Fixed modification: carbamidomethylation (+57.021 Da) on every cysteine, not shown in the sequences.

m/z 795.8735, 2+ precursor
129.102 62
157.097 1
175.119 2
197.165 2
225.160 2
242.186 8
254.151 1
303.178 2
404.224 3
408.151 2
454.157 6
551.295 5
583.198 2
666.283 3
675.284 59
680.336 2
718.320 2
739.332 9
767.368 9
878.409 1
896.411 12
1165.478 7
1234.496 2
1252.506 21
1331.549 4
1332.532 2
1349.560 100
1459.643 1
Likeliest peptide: LKPSN[-17.0265]GDESEFTQR, likely
Marked peaks:
y1: 175.119
b2-NH3: 225.160
b2: 242.186
y2: 303.178
y3: 404.224
int PSN[-17.0265]GD: 454.157
y4: 551.295
int PSN[-17.0265]GDE: 583.198
y12-H2O(2+): 666.283
y12(2+): 675.284
y5: 680.336
y13(2+): 739.332
y6: 767.368
y7: 896.411
y10: 1165.478
y11-H2O: 1234.496
y11: 1252.506
y12-H2O: 1331.549
y12-NH3: 1332.532
y12: 1349.560
y13-H2O: 1459.643

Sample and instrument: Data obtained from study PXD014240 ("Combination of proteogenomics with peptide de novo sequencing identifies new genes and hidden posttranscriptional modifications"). organism=Sordaria macrospora. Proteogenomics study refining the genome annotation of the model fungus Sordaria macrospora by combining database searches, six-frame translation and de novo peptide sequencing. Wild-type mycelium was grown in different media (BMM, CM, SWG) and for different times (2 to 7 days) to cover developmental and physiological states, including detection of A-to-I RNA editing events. Experimental condition: strain: R19027 (wild type); genotype: wild type; genome: PRJNA391581; material: mycelium; time: 7 days; medium: BMM liquid medium; method: trypsin digestion, pH 8. enzyme=trypsin.